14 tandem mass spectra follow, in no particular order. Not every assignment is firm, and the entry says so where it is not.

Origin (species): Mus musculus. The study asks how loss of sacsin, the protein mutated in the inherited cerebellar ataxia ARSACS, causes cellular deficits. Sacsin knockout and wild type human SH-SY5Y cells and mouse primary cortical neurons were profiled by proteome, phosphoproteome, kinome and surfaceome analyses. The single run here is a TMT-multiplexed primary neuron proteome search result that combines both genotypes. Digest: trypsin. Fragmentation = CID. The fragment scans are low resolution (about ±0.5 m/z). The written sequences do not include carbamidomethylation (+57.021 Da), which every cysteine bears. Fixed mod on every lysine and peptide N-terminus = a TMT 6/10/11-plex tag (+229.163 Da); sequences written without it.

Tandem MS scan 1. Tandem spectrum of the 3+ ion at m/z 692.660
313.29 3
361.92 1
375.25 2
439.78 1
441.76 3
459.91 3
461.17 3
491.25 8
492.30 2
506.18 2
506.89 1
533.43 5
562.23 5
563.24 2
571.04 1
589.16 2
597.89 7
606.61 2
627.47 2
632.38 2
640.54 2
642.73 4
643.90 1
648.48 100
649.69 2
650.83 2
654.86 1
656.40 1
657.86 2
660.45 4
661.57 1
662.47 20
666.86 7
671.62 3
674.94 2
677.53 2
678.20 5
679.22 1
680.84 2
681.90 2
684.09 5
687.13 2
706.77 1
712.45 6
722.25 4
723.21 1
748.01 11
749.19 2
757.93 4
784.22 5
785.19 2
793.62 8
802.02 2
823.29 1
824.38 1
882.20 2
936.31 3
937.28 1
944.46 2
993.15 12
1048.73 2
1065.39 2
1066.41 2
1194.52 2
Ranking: {"EYEATLEECCAKD": "highly likely"}
Modified residues: only the fixed ones
Chemical formula: C81[13C]8H140N18[15N]2O32S2
Bonds covered: 6 of 12
Protein match: Albumin (ALB, P02769)
Protein's organism: Bos taurus
Neutral mass: 2074.958 Da
Peptide ends: one end was not made by the enzyme
Explained peaks: {"y5++": 441.76, "y2+": 491.25, "y2+ isotope": 492.30, "y3+": 562.23, "y3+ isotope": 563.24, "b8++": 597.89, "b12+++": 648.48, "b10++": 757.93, "b11-H2O++": 784.22, "b6+": 936.31, "b6+ isotope": 937.28, "b7+": 1065.39, "b8+": 1194.52}

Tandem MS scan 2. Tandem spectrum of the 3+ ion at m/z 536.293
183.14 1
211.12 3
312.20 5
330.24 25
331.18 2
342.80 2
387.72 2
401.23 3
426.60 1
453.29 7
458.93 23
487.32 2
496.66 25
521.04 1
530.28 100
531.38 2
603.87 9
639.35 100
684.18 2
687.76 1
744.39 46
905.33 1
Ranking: {"LHFFMPGFAPLT": "almost certain"}
Modified residues: only the fixed ones
Chemical formula: C77[13C]4H116N15[15N]O16S
Bonds covered: 5 of 11
Neutral mass: 1605.857 Da
Peptide ends: one end was not made by the enzyme
Explained peaks: {"y3-H2O+": 312.20, "y3+": 330.24, "y7-H2O++": 342.80, "b4++": 387.72, "y4+": 401.23, "b5++": 453.29, "b8++": 603.87, "b9++": 639.35, "y7-H2O+": 684.18, "b11++": 744.39, "b5+": 905.33}

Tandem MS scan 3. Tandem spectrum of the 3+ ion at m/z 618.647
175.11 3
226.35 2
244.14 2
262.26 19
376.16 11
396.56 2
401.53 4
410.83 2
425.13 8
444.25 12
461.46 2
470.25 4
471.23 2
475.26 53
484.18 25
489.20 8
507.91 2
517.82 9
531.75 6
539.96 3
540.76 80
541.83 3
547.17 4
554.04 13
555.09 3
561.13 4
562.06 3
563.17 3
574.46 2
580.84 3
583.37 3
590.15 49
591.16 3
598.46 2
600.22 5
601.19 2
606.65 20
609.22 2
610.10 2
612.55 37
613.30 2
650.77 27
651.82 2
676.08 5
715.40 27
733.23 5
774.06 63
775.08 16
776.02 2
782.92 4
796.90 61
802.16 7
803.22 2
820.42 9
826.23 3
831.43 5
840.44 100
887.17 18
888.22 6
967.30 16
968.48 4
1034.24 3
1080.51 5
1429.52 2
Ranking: none found
Neutral mass: 1852.919 Da

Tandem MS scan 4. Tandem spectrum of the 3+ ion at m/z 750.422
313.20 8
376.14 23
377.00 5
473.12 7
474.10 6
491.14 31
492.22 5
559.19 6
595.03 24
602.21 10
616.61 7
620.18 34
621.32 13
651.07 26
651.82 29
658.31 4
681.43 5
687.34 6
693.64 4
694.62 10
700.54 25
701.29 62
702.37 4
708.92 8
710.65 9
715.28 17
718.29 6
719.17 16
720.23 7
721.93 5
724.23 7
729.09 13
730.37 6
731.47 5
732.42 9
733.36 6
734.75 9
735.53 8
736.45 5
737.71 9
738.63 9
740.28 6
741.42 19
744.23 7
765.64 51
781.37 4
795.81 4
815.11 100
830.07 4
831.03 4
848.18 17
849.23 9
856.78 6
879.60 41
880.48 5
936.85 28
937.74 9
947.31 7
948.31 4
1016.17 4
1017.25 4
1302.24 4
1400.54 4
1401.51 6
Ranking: {"EVTPQYQLLVEVEDK picked at isotope +1": "almost certain"}
Modified residues: only the fixed ones
Chemical formula: C96[13C]8H168N20[15N]2O32
Bonds covered: 7 of 14
Protein match: Protocadherin Fat 4 (Fat4, Q2PZL6)
Protein's organism: Mus musculus
Neutral mass: 2248.244 Da (M+1 peak)
Explained peaks: {"y1+": 376.14, "y1+ isotope": 377.00, "y2-H2O+": 473.12, "y2+": 491.14, "y2+ isotope": 492.22, "b3+": 559.19, "b8++": 595.03, "y3-H2O+": 602.21, "y3+": 620.18, "y3+ isotope": 621.32, "y9++ or b9++": 651.07, "b10++": 700.54, "y4+": 719.17, "y4+ isotope": 720.23, "b11++": 765.64, "b12++": 815.11, "y5+": 848.18, "y5+ isotope": 849.23, "b13++": 879.60, "b10+": 1400.54}

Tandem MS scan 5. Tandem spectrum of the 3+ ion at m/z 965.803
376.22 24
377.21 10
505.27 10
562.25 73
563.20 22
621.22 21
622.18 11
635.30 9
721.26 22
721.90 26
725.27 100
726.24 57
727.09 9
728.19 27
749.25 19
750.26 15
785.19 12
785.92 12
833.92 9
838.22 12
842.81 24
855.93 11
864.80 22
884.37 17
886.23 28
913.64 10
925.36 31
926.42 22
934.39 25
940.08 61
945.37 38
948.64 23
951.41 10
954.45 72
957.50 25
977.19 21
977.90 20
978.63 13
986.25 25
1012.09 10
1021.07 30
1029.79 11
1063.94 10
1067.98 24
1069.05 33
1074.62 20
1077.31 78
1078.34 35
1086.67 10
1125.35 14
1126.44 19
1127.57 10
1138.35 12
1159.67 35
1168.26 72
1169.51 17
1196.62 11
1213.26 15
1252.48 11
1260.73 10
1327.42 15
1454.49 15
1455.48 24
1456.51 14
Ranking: {"FMIQGGDFSNQN[+0.9840]GTGGESIYGEK": "more likely than not", "FMIQGGDFSN[+0.9840]QNGTGGESIYGEK": "less likely"}
The doubt is over which residue is modified.
Protein match: Peptidyl-prolyl cis-trans isomerase D (Ppid, Q9CR16)
Protein's organism: Mus musculus
Neutral mass: 2894.387 Da
Explained peaks (best match): {"y1+": 376.22, "y2+": 505.27, "y3+": 562.25, "y3+ isotope": 563.20, "b3+": 621.22, "b3+ isotope": 622.18, "y10++": 635.30, "y12++": 721.26, "y4+": 725.27, "y4+ isotope": 726.24, "b11++": 728.19, "b4+": 749.25, "y13++ or b12++": 785.19, "y14++": 842.81, "b14++": 864.80, "y6+": 925.36, "y6+ isotope": 926.42, "b8+": 1125.35, "y10-NH3+": 1252.48, "b22++": 1260.73, "b11+": 1454.49}

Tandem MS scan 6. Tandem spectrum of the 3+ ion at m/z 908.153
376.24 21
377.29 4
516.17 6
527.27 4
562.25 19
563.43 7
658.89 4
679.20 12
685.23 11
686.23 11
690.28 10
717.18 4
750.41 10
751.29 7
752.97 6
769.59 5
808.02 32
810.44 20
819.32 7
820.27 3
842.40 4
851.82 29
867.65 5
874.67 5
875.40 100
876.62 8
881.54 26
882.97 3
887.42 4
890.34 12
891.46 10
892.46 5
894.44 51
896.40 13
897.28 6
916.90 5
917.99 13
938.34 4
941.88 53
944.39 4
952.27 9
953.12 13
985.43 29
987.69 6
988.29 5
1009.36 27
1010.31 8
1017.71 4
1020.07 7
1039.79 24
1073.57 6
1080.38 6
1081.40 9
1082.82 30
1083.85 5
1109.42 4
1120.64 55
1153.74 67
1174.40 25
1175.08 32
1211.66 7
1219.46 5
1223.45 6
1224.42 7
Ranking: {"ALLSAPNPDDPLANDVAEQWK": "highly likely"}
Modified residues: only the fixed ones
Chemical formula: C116[13C]8H194N28[15N]2O38
Bonds covered: 12 of 20
Protein match: Ubiquitin-conjugating enzyme E2 N (Ube2n, P61089)
Protein's organism: Mus musculus
Neutral mass: 2721.437 Da
Peptide ends: one end was not made by the enzyme
Explained peaks: {"y1+": 376.24, "y1+ isotope": 377.29, "b3+": 527.27, "y2+": 562.25, "y2+ isotope": 563.43, "b5+": 685.23, "y3+": 690.28, "y11++": 750.41, "b13++": 752.97, "y12++": 808.02, "y4+": 819.32, "y4+ isotope": 820.27, "y5+": 890.34, "b7+": 896.40, "b7+ isotope": 897.28, "b16++": 916.90, "b17++": 952.27, "b19++": 1081.40, "b20++": 1174.40, "y20++": 1211.66, "b10+": 1223.45}

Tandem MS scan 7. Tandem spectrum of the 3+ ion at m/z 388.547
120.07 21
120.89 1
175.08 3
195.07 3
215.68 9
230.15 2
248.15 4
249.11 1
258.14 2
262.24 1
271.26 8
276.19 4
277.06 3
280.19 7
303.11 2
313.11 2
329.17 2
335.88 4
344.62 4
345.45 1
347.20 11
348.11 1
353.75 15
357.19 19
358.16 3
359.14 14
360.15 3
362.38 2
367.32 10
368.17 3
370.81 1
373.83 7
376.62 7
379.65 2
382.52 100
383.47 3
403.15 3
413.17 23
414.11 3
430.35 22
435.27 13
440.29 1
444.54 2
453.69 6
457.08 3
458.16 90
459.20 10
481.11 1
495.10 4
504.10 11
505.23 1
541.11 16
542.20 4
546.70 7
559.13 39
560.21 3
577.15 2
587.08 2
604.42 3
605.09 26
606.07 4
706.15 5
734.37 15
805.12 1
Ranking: not identified
Neutral mass: 1162.619 Da

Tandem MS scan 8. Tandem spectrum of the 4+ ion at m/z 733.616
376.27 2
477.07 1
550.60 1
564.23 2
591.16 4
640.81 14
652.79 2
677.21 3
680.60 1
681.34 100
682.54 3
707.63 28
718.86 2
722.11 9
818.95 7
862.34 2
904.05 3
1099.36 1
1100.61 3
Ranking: {"GHM[+15.9949]NKSHGGGGGGGGSCGGGGGGSRK picked at isotope +1": "about even"}
Neutral mass: 2930.435 Da (M+1 peak)
Explained peaks: {"y1+": 376.27, "y14-H2O++": 681.34, "y15++": 718.86}

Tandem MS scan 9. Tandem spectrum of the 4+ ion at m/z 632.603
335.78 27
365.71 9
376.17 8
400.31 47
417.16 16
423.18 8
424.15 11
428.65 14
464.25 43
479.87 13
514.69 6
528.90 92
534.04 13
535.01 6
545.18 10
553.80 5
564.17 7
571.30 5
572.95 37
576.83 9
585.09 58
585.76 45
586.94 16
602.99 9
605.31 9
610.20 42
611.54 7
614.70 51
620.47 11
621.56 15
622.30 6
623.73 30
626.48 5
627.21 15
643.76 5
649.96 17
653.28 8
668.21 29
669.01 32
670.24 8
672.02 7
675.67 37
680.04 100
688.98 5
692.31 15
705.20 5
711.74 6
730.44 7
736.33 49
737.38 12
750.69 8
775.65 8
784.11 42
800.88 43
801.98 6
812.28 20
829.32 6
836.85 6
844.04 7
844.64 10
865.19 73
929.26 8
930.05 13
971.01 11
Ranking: {"GHYT[-18.0106]EGAELVDSVLDVVRK": "highly likely"}
Modified residues: dehydration on T4
Chemical formula: C107[13C]8H185N27[15N]2O34
Bonds covered: 12 of 18
Neutral mass: 2526.383 Da
Explained peaks: {"b4++": 335.78, "y4++": 365.71, "y1+": 376.17, "b5++": 400.31, "b2+": 424.15, "b6++": 428.65, "b7++": 464.25, "y6++": 479.87, "b8++": 528.90, "y8++": 572.95, "b9++": 585.09, "y9-H2O++": 621.56, "y10++": 680.04, "b11++": 692.31, "y4+": 730.44, "y11++ or b12++": 736.33, "y12++": 800.88, "y13++": 836.85, "y14++": 865.19, "y16++": 971.01}

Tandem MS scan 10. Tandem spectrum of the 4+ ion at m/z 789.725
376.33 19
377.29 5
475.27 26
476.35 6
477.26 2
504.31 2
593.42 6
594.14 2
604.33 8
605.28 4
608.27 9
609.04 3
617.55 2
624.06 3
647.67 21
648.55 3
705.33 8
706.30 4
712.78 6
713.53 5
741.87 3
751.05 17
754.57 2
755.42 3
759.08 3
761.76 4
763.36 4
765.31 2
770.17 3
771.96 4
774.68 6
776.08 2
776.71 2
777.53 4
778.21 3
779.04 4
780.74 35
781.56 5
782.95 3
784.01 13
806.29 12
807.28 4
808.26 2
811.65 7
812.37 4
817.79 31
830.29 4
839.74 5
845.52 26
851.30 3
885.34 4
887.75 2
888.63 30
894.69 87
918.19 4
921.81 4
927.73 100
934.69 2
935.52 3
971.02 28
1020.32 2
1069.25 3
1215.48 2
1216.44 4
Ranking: {"VETGVLKPGMVVTVAPVNVTTEVK picked at isotope +1": "highly likely"}
Modified residues: only the fixed ones
Chemical formula: C134[13C]12H251N30[15N]3O40S
Bonds covered: 6 of 23
Protein match: Elongation factor 1-alpha (Eef1a1, Q3UZQ3)
Protein's organism: Mus musculus
Neutral mass: 3154.871 Da (M+1 peak)
Explained peaks: {"y1+": 376.33, "y1+ isotope": 377.29, "y2+": 475.27, "y2+ isotope": 476.35, "y3+": 604.33, "y3+ isotope": 605.28, "y9++": 608.27, "y4+": 705.33, "y4+ isotope": 706.30, "y5+": 806.29, "y5+ isotope": 807.28, "b15++": 971.02}

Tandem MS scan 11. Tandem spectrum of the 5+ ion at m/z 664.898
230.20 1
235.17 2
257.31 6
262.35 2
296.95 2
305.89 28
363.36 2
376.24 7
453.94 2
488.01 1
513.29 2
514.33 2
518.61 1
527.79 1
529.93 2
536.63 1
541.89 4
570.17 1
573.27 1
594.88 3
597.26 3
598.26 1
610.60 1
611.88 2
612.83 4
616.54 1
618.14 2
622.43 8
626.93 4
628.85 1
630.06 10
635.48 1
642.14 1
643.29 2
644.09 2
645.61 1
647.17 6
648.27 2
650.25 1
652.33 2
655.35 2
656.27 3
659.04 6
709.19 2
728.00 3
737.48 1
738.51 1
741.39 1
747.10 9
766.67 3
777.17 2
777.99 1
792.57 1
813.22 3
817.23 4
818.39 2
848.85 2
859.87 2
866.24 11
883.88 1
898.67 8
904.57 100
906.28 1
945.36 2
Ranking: none found
Neutral mass: 3319.454 Da

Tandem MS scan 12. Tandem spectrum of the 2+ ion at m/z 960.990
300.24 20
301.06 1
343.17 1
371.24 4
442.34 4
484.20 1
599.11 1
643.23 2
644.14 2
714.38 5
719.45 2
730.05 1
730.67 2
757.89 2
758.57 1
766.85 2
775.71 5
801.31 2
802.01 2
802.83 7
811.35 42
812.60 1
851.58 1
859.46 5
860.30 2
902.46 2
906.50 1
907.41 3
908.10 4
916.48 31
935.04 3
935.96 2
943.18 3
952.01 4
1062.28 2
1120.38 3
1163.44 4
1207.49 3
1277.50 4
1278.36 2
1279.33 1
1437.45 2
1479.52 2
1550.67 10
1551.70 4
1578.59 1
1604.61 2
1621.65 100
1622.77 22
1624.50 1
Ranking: {"IVSNASCTTNCLAPLA": "almost certain"}
Modified residues: only the fixed ones
Chemical formula: C77[13C]4H138N21[15N]O27S2
Bonds covered: 10 of 15
Neutral mass: 1919.965 Da
Peptide ends: one end was not made by the enzyme
Explained peaks: {"y3+": 300.24, "y4+": 371.24, "b2+": 442.34, "y5+": 484.20, "b4+": 643.23, "y6+": 644.14, "b5+": 714.38, "b6+": 801.31, "y8+": 859.46, "y8+ isotope": 860.30, "precursor-H2O++": 952.01, "b8+": 1062.28, "y10+": 1120.38, "b9+": 1163.44, "y11+": 1207.49, "b10+": 1277.50, "b10+ isotope": 1278.36, "b11+": 1437.45, "y14+": 1479.52, "b12+": 1550.67, "b12+ isotope": 1551.70, "b13+": 1621.65, "b13+ isotope": 1622.77}

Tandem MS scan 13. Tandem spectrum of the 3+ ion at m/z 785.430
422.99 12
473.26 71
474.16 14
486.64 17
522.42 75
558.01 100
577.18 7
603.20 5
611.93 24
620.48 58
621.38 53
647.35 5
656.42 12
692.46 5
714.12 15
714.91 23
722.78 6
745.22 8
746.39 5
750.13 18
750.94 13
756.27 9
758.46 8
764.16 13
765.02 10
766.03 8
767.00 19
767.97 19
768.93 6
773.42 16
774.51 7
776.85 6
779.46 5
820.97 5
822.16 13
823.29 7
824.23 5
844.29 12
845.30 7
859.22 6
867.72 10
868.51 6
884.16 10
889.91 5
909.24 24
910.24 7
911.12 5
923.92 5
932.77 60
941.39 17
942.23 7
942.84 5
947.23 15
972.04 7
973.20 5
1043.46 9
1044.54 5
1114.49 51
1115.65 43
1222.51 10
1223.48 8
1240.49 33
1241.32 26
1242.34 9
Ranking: {"ISFPAVQAAPSFSN[+0.9840]SFPK": "more likely than not"}
Neutral mass: 2353.268 Da
Explained peaks: {"y2+": 473.26, "y2+ isotope": 474.16, "b8++": 522.42, "b9++": 558.01, "b3+": 577.18, "y3-NH3+": 603.20, "y9-H2O++": 611.93, "y3+ or y9++": 620.48, "y10++": 656.42, "b5+": 745.22, "y12++": 756.27, "b13++": 767.00, "precursor-H2O+++": 779.46, "y5+": 822.16, "y5+ isotope": 823.29, "b6+": 844.29, "b6+ isotope": 845.30, "b15++": 867.72, "y6+": 909.24, "y6+ isotope": 910.24, "b16++": 941.39, "b8+": 1043.46, "b8+ isotope": 1044.54, "b9+": 1114.49, "b9+ isotope": 1115.65, "y9+": 1240.49, "y9+ isotope": 1241.32}

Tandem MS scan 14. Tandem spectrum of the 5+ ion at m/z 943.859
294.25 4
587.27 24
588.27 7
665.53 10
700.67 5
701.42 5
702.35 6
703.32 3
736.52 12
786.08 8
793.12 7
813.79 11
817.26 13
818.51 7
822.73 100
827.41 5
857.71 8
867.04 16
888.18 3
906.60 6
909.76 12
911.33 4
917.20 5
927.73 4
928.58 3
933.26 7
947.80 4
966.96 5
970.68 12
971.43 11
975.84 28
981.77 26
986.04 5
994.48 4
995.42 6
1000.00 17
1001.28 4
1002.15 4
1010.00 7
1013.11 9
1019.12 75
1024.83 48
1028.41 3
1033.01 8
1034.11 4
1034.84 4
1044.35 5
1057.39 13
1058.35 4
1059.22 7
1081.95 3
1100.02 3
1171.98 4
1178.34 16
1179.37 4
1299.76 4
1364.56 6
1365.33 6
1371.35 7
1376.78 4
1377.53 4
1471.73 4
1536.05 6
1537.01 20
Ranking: {"IEELDQENEAALENGIKNEENTEPGAESAENADDPNK picked at isotope +1": "about even", "IEELDQENEAALEN[+0.9840]GIKNEENTEPGAESAENADDPNK": "less likely"}
The extra dalton could be deamidation or an isotope peak.
Neutral mass: 4714.259 Da (M+1 peak)
Explained peaks (best match): {"y3++": 294.25, "y3+": 587.27, "y3+ isotope": 588.27, "b9++": 665.53, "y4+": 702.35, "y4+ isotope": 703.32, "b11++ or y12-H2O++": 736.52, "y5+": 817.26, "y14++": 822.73, "b13++": 857.71, "y17++": 994.48, "y18++": 1059.22, "b17++": 1178.34, "b19++": 1299.76}